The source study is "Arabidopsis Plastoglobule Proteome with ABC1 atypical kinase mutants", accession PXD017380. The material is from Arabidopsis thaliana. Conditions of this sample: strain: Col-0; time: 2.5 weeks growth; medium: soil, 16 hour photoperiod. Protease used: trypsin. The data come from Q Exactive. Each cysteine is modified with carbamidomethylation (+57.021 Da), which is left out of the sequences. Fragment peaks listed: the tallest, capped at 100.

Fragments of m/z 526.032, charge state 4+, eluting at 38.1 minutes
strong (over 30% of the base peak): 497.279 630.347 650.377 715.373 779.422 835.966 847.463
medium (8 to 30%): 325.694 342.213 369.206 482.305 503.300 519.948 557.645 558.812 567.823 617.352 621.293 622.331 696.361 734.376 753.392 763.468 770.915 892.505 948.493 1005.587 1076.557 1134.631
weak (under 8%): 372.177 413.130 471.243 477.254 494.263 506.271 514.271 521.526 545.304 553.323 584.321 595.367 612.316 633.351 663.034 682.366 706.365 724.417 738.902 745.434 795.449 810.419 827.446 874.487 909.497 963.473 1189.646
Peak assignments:
y11++: 715.37
y12++: 779.42
y16++++: 497.28
y15+++: 630.35
y13++: 835.97
y3: 369.21
y10++: 622.33
y12+++: 519.95
y13+++: 557.65
y12-NH3++: 770.92
y5: 595.37
b13++: 810.42
y14++: 909.50
y11-H2O++: 706.37
y11+++: 477.25
y13-NH3++: 827.45
y7: 795.45
precursor-H2O++++: 521.53
y6: 724.42
Sequence: DPAFLKWYREAELIHGR
How sure: 99%
Formula: C98H145N27O25
Intensity explained: 50%
Measured neutral mass: 2100.099 Da
Residues whose order the peaks leave open: Y8-E10, H15-R17